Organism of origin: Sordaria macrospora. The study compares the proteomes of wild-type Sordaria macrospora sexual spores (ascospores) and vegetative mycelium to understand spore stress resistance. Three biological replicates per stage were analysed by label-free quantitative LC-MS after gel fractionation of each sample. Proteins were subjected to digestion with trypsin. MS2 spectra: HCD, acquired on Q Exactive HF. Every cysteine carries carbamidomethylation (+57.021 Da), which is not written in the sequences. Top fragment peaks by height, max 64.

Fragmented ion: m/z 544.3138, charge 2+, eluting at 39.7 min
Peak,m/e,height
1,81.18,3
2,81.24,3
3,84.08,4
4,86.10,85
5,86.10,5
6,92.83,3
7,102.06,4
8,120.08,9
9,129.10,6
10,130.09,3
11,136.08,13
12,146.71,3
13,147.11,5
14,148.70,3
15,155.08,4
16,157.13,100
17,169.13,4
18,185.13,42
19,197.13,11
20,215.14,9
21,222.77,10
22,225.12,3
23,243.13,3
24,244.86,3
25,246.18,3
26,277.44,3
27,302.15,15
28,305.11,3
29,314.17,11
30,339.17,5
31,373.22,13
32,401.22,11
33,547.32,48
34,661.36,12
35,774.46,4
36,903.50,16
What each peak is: 84.08 imm K-NH3, 86.10 imm L/I, 102.06 imm E, 120.08 imm F, 129.10 y1-H2O, 130.09 y1-NH3, 147.11 y1, 155.08 PG internal, 157.13 a2, 185.13 b2, 215.14 IE-CO internal, 225.12 IE-H2O internal, 243.13 IE internal, 246.18 y2, 302.15 PGF internal, 314.17 b3, 401.22 PGFV internal, 547.32 y5, 661.36 y6, 774.46 y7, 903.50 y8
Call: AIELNPGFVK
Confidence: high, 99%
Modifications: none | Elemental formula: C51H82N12O14 | Theoretical neutral mass: 1086.6073 Da | Bond coverage: 6 of 9 | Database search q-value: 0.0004 | Precursor neutral mass: 1086.613 Da | Order taken from the database: A1-I2, P6-F8